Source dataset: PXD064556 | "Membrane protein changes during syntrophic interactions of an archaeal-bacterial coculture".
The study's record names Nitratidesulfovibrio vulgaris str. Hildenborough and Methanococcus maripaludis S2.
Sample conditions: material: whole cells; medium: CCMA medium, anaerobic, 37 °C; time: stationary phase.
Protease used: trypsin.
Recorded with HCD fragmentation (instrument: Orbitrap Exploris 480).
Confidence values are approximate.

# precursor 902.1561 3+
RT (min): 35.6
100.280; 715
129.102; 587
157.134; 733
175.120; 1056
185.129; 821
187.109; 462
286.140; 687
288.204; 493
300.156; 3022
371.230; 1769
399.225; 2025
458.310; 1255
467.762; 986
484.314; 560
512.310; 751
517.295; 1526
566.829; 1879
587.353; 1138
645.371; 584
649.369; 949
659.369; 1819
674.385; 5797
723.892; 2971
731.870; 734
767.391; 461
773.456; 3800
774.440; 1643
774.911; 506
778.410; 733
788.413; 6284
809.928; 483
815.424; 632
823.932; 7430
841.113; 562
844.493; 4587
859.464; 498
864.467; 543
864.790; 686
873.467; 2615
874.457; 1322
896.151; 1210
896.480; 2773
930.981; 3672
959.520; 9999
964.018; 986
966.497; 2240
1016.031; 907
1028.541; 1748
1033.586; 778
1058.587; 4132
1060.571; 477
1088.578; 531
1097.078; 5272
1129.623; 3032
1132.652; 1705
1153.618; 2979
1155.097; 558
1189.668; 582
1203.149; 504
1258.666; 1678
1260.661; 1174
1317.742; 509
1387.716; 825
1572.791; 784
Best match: LADVLHERVVGQEEAVDAVSEAVLR
How sure: 99%
Mods: none
Precursor mass error: +10.1 ppm
Intensity explained: 91%
Cleavages seen: 22 of 24
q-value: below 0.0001
Protein: Chaperone protein ClpB (clpB, Q72AW6)
Species: Nitratidesulfovibrio vulgaris
Measured neutral mass: 2703.446 Da
Peak assignments: 157.134 (a2) | 175.120 (y1) | 185.129 (b2) | 187.109 (int. VS) | 286.140 (int. ADV) | 288.204 (y2) | 300.156 (b3) | 371.230 (a4) | 399.225 (b4) | 458.310 (y4) | 467.762 (b8^2+) | 484.314 (a5) | 512.310 (b5) | 517.295 (b9^2+) | 566.829 (b10^2+) | 587.353 (y5) | 649.369 (b6) | 659.369 (b12^2+) | 674.385 (y6) | 723.892 (b13^2+) | 773.456 (y7) | 778.410 (b7) | 788.413 (b14^2+) | 815.424 (b15-NH3^2+) | 823.932 (b15^2+) | 844.493 (y8) | 864.467 (b16-H2O^2+) | 873.467 (b16^2+) | 896.151 (parent-H2O^3+) | 896.480 (parent-NH3^3+) | 930.981 (b17^2+) | 959.520 (y9) | 964.018 (y18^2+) | 966.497 (b18^2+) | 1016.031 (b19^2+) | 1028.541 (y19^2+) | 1033.586 (b9) | 1058.587 (y10) | 1097.078 (y20^2+) | 1129.623 (y11) | 1132.652 (b10) | 1153.618 (y21^2+) | 1189.668 (b11) | 1203.149 (y22^2+) | 1258.666 (y12) | 1260.661 (y23^2+) | 1317.742 (b12) | 1387.716 (y13) | 1572.791 (y15)